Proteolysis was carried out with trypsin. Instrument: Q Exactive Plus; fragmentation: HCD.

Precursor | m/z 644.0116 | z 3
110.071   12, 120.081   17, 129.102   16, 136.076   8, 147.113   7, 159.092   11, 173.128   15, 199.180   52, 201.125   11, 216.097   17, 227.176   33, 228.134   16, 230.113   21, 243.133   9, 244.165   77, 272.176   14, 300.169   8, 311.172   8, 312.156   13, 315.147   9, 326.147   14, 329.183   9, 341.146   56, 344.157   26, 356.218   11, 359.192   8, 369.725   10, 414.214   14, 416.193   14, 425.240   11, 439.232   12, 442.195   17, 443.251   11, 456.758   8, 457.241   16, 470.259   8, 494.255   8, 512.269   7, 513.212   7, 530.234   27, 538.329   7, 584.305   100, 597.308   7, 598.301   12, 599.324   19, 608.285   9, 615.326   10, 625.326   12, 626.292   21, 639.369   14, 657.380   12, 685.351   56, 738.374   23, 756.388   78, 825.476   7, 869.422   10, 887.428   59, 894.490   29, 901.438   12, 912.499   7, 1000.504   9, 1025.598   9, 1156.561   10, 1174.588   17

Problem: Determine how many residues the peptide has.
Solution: A total of 18 residues.

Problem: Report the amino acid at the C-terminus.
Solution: K, lysine.

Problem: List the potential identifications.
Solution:
1) ILESITVSSLMATPQDPK [99%]

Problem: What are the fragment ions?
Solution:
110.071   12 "?", 120.081   17 "?", 129.102   16 "y1-H2O", 136.076   8 "?", 147.113   7 "y1", 159.092   11 "?", 173.128   15 "int. SI-CO", 199.180   52 "a2", 201.125   11 "int. SI", 216.097   17 "?", 227.176   33 "b2", 228.134   16 "?", 230.113   21 "?", 243.133   9 "int. LE", 244.165   77 "y2", 272.176   14 "?", 300.169   8 "?", 311.172   8 "?", 312.156   13 "?", 315.147   9 "?", 326.147   14 "?", 329.183   9 "?", 341.146   56 "int. PQD", 344.157   26 "?", 356.218   11 "b3", 359.192   8 "y3", 369.725   10 "?", 414.214   14 "?", 416.193   14 "?", 425.240   11 "b4-H2O", 439.232   12 "?", 442.195   17 "int. TPQD", 443.251   11 "b4", 456.758   8 "?", 457.241   16 "?", 470.259   8 "?", 494.255   8 "?", 512.269   7 "?", 513.212   7 "?", 530.234   27 "?", 538.329   7 "?", 584.305   100 "y5", 597.308   7 "?", 598.301   12 "?", 599.324   19 "?", 608.285   9 "?", 615.326   10 "?", 625.326   12 "?", 626.292   21 "?", 639.369   14 "b6-H2O", 657.380   12 "b6", 685.351   56 "y6", 738.374   23 "y7-H2O", 756.388   78 "y7", 825.476   7 "b8-H2O", 869.422   10 "y8-H2O", 887.428   59 "y8", 894.490   29 "?", 901.438   12 "?", 912.499   7 "b9-H2O", 1000.504   9 "y9", 1025.598   9 "?", 1156.561   10 "y11-H2O", 1174.588   17 "?"